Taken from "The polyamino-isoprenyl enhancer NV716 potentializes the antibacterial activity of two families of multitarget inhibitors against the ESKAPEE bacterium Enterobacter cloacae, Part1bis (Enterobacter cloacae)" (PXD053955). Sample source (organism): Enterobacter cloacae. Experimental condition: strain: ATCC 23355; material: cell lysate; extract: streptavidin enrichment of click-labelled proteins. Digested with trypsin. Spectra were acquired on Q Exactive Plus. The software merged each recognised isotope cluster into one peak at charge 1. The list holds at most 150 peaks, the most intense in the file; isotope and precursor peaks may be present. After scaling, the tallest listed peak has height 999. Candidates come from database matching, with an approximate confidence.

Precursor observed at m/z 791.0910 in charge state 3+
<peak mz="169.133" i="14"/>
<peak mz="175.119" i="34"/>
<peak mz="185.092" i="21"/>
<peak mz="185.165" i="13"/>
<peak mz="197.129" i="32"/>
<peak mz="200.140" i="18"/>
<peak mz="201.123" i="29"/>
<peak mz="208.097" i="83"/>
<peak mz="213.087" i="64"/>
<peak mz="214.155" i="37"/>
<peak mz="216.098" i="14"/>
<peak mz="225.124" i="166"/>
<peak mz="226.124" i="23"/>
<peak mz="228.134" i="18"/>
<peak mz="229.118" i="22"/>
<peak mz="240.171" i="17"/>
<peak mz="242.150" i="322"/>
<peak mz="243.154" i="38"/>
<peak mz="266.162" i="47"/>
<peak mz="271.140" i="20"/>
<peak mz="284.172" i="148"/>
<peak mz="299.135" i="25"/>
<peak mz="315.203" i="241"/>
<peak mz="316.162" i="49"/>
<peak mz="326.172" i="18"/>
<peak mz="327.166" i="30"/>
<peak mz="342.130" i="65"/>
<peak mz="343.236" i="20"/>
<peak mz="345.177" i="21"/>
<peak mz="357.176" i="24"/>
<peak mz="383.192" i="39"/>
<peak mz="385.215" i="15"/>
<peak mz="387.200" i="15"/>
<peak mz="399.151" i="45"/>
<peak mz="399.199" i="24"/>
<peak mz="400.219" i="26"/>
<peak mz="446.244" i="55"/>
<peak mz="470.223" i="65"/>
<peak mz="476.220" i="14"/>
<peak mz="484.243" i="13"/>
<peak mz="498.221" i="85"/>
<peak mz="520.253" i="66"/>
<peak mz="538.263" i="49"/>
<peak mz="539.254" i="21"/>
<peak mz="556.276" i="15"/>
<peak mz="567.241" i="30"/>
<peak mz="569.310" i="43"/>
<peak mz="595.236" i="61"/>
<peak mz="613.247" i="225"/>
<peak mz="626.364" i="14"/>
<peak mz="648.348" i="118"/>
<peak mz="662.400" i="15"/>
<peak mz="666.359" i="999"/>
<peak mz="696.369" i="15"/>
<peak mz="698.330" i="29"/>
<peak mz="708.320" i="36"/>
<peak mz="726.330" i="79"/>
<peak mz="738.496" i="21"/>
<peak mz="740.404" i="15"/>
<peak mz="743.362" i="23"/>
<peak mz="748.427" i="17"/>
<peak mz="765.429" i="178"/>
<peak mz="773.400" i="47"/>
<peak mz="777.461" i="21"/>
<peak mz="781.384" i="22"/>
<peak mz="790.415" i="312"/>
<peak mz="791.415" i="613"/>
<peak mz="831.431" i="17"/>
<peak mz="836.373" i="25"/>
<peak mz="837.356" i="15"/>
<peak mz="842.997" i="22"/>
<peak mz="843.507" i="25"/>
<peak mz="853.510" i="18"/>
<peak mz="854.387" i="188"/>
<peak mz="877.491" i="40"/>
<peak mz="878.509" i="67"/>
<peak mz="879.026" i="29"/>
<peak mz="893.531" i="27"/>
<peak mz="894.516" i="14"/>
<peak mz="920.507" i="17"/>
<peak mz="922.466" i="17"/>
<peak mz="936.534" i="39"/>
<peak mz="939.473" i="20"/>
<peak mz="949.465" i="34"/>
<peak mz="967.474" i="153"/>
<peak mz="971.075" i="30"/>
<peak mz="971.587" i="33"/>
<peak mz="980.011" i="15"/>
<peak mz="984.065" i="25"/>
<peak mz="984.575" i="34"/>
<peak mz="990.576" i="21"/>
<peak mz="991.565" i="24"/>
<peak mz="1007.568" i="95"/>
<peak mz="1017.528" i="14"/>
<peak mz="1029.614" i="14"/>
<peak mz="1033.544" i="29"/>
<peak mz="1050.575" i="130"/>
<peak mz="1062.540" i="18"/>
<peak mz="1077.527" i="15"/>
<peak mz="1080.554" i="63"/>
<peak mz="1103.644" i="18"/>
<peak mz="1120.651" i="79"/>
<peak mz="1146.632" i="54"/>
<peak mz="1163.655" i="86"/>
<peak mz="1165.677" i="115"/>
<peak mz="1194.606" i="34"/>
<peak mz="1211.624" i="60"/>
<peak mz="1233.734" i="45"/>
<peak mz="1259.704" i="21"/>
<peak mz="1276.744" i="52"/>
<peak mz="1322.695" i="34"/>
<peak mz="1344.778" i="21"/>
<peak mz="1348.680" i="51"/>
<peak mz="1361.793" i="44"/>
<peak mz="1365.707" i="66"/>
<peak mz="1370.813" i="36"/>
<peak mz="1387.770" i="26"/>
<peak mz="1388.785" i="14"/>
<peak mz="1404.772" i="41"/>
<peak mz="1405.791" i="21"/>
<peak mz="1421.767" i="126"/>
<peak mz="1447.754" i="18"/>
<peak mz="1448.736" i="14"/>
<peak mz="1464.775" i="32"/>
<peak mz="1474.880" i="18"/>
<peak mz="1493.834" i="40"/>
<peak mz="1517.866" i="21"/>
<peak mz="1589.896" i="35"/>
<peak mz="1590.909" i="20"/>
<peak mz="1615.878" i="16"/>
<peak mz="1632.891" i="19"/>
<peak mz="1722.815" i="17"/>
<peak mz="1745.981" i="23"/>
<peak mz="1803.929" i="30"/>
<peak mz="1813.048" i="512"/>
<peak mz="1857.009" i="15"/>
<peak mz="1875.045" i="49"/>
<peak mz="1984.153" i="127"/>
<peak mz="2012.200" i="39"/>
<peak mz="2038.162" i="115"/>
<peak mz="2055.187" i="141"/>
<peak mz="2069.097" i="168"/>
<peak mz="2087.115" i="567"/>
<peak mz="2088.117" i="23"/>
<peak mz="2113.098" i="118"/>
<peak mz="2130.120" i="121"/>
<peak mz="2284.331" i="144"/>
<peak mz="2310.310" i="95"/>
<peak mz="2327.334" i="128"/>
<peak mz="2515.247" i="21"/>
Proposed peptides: {"LQPDEGVDIQILNK[+43.0058]VPGLDHK": "90%"}
Mods: carbamylation on K14; Elemental formula: C104H171N29O34; Bonds covered: 13 of 20; Order not fixed by the main ion series: L1-Q2, P3-V7, G17-L18, H20-K21
Fragment annotation:
214.16	a2
225.12	b2-NH3
226.12	b2-NH3+i
242.15	b2
243.15	b2+i
266.16	y2-H2O
284.17	y2
342.13	int. PDE
357.18	int. DIQ
383.19	int. PGLD
399.15	int. PDEG
399.20	y3
498.22	int. PDEGV
520.25	int. PGLDH
569.31	y5
613.25	int. PDEGVD
648.35	y6-H2O
666.36	y6
765.43	y7
836.37	b8-H2O
837.36	b8-NH3
854.39	b8
936.53	y8
949.47	b9-H2O
967.47	b9
1033.54	y9-NH3
1050.58	y9
1077.53	b10-H2O
1146.63	y10-NH3
1163.66	y10
1259.70	y11-NH3
1276.74	y11
1387.77	y12-NH3
1388.79	y12-NH3+i
1517.87	y13
1615.88	y14-NH3
1632.89	y14
2113.10	y19-NH3
2130.12	y19